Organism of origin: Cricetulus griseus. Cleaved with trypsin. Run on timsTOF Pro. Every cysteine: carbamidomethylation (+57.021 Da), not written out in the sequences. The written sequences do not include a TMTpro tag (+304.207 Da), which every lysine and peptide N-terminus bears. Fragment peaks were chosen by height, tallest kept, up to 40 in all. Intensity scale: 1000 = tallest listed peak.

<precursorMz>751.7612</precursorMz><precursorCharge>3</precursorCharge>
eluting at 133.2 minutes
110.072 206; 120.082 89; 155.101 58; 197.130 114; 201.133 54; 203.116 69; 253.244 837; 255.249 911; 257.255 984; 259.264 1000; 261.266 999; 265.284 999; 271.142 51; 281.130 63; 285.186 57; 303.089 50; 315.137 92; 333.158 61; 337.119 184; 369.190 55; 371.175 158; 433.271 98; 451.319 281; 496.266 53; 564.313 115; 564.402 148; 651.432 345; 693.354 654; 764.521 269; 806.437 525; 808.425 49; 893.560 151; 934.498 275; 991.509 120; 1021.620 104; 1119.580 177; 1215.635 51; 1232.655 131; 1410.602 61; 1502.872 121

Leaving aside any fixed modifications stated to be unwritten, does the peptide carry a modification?
Negative.

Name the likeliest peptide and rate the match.
QMELQGQLQELSLK
Estimated probability: 0.99
Other possibilities: none found

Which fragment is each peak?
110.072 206 ?; 120.082 89 ?; 155.101 58 ?; 197.130 114 ?; 201.133 54 ?; 203.116 69 ?; 253.244 837 ?; 255.249 911 ?; 257.255 984 ?; 259.264 1000 ?; 261.266 999 ?; 265.284 999 ?; 271.142 51 ?; 281.130 63 ?; 285.186 57 ?; 303.089 50 ?; 315.137 92 ?; 333.158 61 ?; 337.119 184 ?; 369.190 55 ?; 371.175 158 ?; 433.271 98 b1; 451.319 281 y1; 496.266 53 ?; 564.313 115 b2; 564.402 148 y2; 651.432 345 y3; 693.354 654 b3; 764.521 269 y4; 806.437 525 b4; 808.425 49 ?; 893.560 151 y5; 934.498 275 b5; 991.509 120 b6; 1021.620 104 y6; 1119.580 177 b7; 1215.635 51 b8-NH3; 1232.655 131 b8; 1410.602 61 ?; 1502.872 121 ?

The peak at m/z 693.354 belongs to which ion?
m/z 693.354 corresponds to b3, i.e. the first 3 residues (QME), charge 1+.

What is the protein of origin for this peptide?
Golgin subfamily A member 4 isoform X2 (Golga4, A0A9J7FX88), residues 1453 to 1466; number of other genes with the same peptide: 2.

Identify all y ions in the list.
y1, y2, y3, y4, y5 and y6.